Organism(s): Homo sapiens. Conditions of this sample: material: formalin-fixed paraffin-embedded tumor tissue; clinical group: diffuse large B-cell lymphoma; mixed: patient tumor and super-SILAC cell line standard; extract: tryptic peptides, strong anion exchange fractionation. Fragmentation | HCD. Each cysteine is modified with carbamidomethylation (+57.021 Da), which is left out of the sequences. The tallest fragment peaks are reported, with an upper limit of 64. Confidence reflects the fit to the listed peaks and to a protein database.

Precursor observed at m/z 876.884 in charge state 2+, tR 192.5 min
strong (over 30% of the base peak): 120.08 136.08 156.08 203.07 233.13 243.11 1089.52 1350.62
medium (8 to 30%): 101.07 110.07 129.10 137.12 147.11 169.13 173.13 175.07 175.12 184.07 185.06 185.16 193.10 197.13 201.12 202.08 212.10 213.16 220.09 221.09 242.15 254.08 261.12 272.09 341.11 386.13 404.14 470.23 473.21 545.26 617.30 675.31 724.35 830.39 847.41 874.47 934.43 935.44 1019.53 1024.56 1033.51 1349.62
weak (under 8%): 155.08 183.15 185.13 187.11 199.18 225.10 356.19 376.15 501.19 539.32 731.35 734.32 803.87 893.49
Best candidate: DSSNPYPNFNFNISH, probability 0.99
Mods: none
Elemental formula: C78H105N21O26
Calculated monoisotopic mass: 1751.7540 Da
Intensity explained: 61%
Backbone bonds with an ion: 10 of 14
Precursor neutral mass: 1751.753 Da
Order not shown by the fragments: D1-S2, S3-N4, P7-F9
Annotation: 156.08 -> y1, 243.11 -> y2, 356.19 -> y3, 470.23 -> y4, 617.30 -> y5, 731.35 -> y6, 1089.52 -> y9, 545.26 -> y9++, 1349.62 -> y11, 675.31 -> y11++, 203.07 -> b2, 404.14 -> b4, 501.19 -> b5, 225.10 -> y2-H2O, 185.06 -> b2-H2O, 272.09 -> b3-H2O, 386.13 -> b4-H2O, 175.07 -> a2, 173.13 -> int IS-CO, 184.07 -> int SN-H2O, 201.12 -> int IS, 202.08 -> int SN, 212.10 -> int NP, 233.13 -> int PY-CO, 261.12 -> int PY, 473.21 -> int PNFN, 734.32 -> int PNFNFN, 110.07 -> imm. H, 120.08 -> imm. F, 136.08 -> imm. Y, 1350.62 -> y11 iso1